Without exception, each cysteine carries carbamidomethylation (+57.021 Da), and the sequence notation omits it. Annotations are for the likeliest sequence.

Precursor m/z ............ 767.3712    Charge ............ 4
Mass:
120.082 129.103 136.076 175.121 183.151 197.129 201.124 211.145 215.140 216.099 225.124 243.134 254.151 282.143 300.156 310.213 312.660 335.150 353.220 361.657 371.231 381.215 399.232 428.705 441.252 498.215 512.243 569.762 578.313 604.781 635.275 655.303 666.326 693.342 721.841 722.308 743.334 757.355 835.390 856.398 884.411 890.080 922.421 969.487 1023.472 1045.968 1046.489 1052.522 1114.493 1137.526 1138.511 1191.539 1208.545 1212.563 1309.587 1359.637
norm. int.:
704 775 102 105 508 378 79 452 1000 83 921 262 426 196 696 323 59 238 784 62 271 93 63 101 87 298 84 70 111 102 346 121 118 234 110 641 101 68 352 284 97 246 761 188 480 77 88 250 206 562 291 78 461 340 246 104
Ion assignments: {"immonium F": 120.082, "immonium Y": 136.076, "y1": 175.121, "internal PI-CO": 183.151, "internal VP": 197.129, "internal SL": 201.124, "internal PI": 211.145, "a2": 215.140, "internal NT": 216.099, "b2-H2O": 225.124, "b2": 243.134, "internal GVP": 254.151, "b3-H2O": 282.143, "b3": 300.156, "internal VPI": 310.213, "y2": 335.150, "y5^2+": 361.657, "b4-H2O": 381.215, "internal PIVM": 441.252, "y3": 498.215, "y8^2+": 512.243, "internal PIVMH": 578.313, "y10^2+": 604.781, "y4": 635.275, "y11^2+": 655.303, "internal PIVMHD": 693.342, "y5": 722.308, "y19^3+": 743.334, "y13^2+": 757.355, "y6": 835.390, "y23^3+": 890.080, "y7": 922.421, "y8": 1023.472, "y18^2+": 1045.968, "y19^2+": 1114.493, "y9": 1137.526, "y10-NH3": 1191.539, "y10": 1208.545, "y11": 1309.587}
Peptide: ELGVPIVMHDYLT(+27.99)GGFTANTSLSHYCR
Match confidence: 80%

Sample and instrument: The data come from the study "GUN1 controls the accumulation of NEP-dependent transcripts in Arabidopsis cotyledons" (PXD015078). In terms of species, the sample is from Arabidopsis thaliana. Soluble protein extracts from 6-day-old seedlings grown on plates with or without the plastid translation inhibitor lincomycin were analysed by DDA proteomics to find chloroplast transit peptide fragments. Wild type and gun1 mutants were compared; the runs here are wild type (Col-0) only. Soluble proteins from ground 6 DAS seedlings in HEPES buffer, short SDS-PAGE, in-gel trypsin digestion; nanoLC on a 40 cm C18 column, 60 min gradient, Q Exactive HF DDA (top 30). The sample: strain: Col-0; genotype: wild type; material: seedlings (cotyledons); treatment: none (no lincomycin); time: 6 days after sowing; extract: soluble protein fraction. Proteins were subjected to digestion with trypsin.